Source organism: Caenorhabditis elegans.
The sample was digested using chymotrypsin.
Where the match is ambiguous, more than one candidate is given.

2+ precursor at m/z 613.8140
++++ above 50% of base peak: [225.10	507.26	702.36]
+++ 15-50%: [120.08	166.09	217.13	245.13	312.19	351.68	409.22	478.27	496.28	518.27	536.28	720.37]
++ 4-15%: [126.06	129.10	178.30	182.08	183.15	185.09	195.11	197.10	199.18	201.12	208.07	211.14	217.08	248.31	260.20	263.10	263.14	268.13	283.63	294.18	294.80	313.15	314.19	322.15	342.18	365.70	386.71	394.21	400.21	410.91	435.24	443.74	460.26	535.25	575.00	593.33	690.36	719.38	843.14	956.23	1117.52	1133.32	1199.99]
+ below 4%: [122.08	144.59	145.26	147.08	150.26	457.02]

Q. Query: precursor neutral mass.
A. The expression (m/z − 1.00728) × 2 evaluates to 1225.613 Da.

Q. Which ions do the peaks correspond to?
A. {"507.26": "y4", "702.36": "b7-H2O", "225.10": "b2", "720.37": "b7", "536.28": "b5", "120.08": "immonium F", "245.13": "int(PF)", "312.19": "int(PLT)", "217.13": "int(PF-CO)", "496.28": "int(PLTPS)", "351.68": "b7-H2O++", "409.22": "b8++", "518.27": "b5-H2O", "166.09": "y1", "435.24": "b4", "313.15": "y2", "342.18": "int(PPF)", "211.14": "int(PL)", "400.21": "b8-H2O++", "322.15": "b3", "183.15": "int(PL-CO)", "294.18": "int(PLT-H2O)", "185.09": "int(PS)", "195.11": "int(PP)", "197.10": "a2", "593.33": "int(PLTPSP)"}

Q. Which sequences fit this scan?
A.
#1 SHPLTPSPPFF - confident

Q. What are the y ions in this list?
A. y1, y2 and y4.

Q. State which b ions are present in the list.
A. b2, b3, b4, b5, b7 and b8.